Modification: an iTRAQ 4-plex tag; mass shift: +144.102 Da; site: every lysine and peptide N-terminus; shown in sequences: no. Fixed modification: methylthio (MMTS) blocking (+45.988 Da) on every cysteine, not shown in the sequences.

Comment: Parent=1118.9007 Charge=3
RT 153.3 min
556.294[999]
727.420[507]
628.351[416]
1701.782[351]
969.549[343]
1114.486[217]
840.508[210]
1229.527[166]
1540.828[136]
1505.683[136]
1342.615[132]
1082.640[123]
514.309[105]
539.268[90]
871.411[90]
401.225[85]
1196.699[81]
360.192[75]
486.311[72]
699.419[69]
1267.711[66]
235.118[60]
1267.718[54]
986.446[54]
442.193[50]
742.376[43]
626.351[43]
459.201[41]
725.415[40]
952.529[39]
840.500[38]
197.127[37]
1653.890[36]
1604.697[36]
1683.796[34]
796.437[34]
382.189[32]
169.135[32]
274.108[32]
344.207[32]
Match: AQGLNVLELNATGDIPVYIDGADEADPHFR (firm)
Modified residues: only the fixed ones
Chemical formula: C145[13C]3H228N39[15N]O49
Error: +4.6 ppm
Share of listed intensity explained: 90%
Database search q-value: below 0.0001
Source protein: Ribose-5-phosphate isomerase A (rpiA, B5ENJ5)
Organism: Acidithiobacillus ferrooxidans
Neutral mass: 3353.680 Da
Assignments: y4 (556.294); b6 (727.420); b5 (628.351); y15 (1701.782); b8 (969.549); y10 (1114.486); b7 (840.508); y11 (1229.527); b14 (1540.828); y13 (1505.683); y12 (1342.615); b9 (1082.640); b4 (514.309); y4-17 (539.268); y7 (871.411); b3 (401.225); b10 (1196.699); internal PVY (360.192); b11 (1267.711); internal PH (235.118); y8 (986.446); y6 (742.376); b8-17 (952.529); internal PV (197.127); b15 (1653.890); y15-18 (1683.796); internal PHF (382.189); internal PV-28 (169.135); b2 (344.207)

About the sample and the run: Biological source: Acidithiobacillus ferrooxidans ATCC 53993. Cells washed, sonicated; proteins precipitated, reduced (TCEP), alkylated (MMTS), trypsin-digested, iTRAQ 4-plex labelled (114 control, 115 adapted 100 mM CdSO4, 116 75 mM CdSO4 shock), pooled; nanoLC C18 250 min gradient, TripleTOF 5600 IDA. Conditions of this sample: strain: ATCC 53993; material: cells; itraq mix: control (114), adapted to 100 mM CdSO4 (115), 60 min shock in 75 mM CdSO4 (116). Enzyme: trypsin. Measurements were performed with TripleTOF 5600 as the instrument.